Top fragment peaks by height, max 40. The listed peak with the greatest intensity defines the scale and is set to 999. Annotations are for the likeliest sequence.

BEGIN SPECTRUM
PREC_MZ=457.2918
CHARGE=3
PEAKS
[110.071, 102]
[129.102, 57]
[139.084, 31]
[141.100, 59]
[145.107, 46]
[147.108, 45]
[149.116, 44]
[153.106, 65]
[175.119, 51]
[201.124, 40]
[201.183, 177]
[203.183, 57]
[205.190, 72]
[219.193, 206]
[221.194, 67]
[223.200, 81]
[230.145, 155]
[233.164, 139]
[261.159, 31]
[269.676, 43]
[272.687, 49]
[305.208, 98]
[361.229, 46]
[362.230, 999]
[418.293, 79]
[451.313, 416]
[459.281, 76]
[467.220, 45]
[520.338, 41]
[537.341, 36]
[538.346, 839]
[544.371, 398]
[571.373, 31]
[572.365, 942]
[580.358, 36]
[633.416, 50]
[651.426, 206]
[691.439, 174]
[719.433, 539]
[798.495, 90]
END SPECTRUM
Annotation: 451.313 = y_1, 538.346 = y_2, 269.676 = y_2 2+, 651.426 = y_3, 798.495 = y_4, 362.230 = b_1, 459.281 = b_2, 572.365 = b_3, 719.433 = b_4, 520.338 = y_2-H2O, 633.416 = y_3-H2O, 544.371 = a_3, 691.439 = a_4, 201.124 = int(LS), 233.164 = int(IF-CO), 261.159 = int(IF), 305.208 = whole tag
What it could be:
  [+304.2054]-GPIFLSK[+304.2054], 99%
Formula: C51[13C]14H108N14[15N]2O15; Calculated monoisotopic mass: 1368.8590 Da; Bonds covered: 6 of 6; Stretches of unproven order: none

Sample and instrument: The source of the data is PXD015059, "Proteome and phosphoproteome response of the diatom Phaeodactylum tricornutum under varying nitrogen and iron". The sample comes from Phaeodactylum tricornutum. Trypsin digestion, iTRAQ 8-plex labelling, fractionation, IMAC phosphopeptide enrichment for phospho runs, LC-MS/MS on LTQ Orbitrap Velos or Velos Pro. Conditions of this sample: material: cells; fraction: fraction 2. The instrument was LTQ Orbitrap Velos.